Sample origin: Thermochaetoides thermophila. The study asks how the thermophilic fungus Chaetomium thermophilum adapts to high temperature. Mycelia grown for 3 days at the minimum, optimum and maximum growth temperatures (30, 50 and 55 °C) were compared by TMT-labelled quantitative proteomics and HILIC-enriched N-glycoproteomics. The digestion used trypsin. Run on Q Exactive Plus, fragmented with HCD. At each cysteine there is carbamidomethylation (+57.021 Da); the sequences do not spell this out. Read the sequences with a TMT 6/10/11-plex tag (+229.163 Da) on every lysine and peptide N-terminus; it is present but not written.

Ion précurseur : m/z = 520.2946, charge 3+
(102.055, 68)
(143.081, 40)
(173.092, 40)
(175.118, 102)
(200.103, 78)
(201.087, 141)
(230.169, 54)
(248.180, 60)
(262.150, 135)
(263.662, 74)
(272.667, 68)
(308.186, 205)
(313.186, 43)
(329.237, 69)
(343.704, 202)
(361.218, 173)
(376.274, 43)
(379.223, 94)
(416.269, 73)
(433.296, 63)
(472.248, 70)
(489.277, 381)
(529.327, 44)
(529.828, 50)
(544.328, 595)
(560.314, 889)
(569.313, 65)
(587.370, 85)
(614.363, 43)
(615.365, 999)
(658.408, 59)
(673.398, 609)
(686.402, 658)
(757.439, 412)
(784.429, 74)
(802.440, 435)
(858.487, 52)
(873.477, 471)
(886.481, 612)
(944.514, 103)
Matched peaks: 175.118 [y1]; 262.150 [y2]; 361.218 [y3]; 489.277 [y4]; 560.314 [y5]; 673.398 [y6]; 802.440 [y7]; 873.477 [y8]; 944.514 [y9]; 329.237 [b1]; 416.269 [b2]; 544.328 [b3]; 615.365 [b4]; 686.402 [b5]; 757.439 [b6]; 886.481 [b7]; 472.248 [y4-NH3]; 784.429 [y7-H2O]; 587.370 [a4]; 658.408 [a5]; 858.487 [a7]; 143.081 [int. AA]; 173.092 [int. AE-CO]; 200.103 [int. QA]; 201.087 [int. AE]; 313.186 [int. LAQ]; 102.055 [immonium E]; 230.169 [cleaved tag]
Assignment: VSQAAAELAQVSR, probability 99%
Molecular formula: C63[13C]4H116N19[15N]O22
Theoretical neutral mass: 1557.8678 Da
Backbone bonds with an ion: 12 of 12
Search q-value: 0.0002
Species: Chaetomium thermophilum
Measured neutral mass: 1557.862 Da